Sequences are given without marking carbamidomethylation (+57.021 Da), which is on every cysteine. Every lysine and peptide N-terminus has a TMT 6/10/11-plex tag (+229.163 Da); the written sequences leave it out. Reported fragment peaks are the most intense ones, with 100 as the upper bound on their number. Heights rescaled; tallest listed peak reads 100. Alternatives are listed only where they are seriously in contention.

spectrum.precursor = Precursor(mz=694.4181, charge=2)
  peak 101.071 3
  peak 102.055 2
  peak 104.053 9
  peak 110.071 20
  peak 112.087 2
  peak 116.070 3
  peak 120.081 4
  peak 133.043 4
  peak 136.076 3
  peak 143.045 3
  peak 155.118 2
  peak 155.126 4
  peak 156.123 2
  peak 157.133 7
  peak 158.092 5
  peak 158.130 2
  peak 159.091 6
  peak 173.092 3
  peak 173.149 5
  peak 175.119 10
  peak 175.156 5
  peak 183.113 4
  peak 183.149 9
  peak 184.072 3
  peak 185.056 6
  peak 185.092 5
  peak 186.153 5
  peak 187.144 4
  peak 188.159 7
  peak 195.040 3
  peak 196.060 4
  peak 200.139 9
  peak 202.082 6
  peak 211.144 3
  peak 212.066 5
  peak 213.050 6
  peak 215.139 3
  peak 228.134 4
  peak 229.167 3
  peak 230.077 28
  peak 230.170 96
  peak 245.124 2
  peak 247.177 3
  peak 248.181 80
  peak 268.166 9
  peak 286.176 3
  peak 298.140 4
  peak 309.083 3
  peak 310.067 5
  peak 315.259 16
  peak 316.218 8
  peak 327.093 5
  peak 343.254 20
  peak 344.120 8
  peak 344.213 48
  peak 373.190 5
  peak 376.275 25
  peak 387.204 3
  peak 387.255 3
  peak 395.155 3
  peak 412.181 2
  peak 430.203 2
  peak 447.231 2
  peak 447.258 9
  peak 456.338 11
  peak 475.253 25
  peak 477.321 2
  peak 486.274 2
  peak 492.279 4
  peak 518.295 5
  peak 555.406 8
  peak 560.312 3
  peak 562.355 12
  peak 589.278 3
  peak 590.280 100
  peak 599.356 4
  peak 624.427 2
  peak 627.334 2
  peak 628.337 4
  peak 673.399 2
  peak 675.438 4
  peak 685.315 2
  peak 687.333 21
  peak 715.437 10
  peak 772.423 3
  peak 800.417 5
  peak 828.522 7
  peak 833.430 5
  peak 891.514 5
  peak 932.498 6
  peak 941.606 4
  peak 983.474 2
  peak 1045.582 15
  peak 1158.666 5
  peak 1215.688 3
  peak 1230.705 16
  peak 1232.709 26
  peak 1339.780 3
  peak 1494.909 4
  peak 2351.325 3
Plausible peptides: {"ILVCLLQGSR": 0.90}
Modifications: only the fixed ones
Elemental formula: C58[13C]4H111N16[15N]O16S
Precursor error: -0.3 ppm
Share of listed intensity explained: 25%
Bonds covered: 7 of 9
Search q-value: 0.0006
Observed mass: 1386.822 Da
Order taken from the database: Q7-S9
Matched peaks: y1 (175.119); y4 (447.231); y5 (560.312); y6 (673.399); y7 (833.430); y8 (932.498); y9 (1045.582); b1 (343.254); b2 (456.338); b3 (555.406); b4 (715.437); b5 (828.522); b6 (941.606); y1-NH3 (158.092); y2-NH3 (245.124); y4-NH3 (430.203); a1 (315.259); Q immonium (101.071); R-NH3 immonium (112.087); C(cam) immonium (133.043); intact tag (230.170)

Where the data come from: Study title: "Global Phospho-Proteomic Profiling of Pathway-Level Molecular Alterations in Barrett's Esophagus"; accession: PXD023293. The sample originates from Homo sapiens. Conditions of this sample: material: esophageal biopsy; multiplexed: Barrett's esophagus, paired adjacent normal and non-Barrett's control biopsies. Digestion was done with trypsin. MS instrument: Q Exactive HF-X. Charge deconvolution was applied to those fragments whose charge was readable.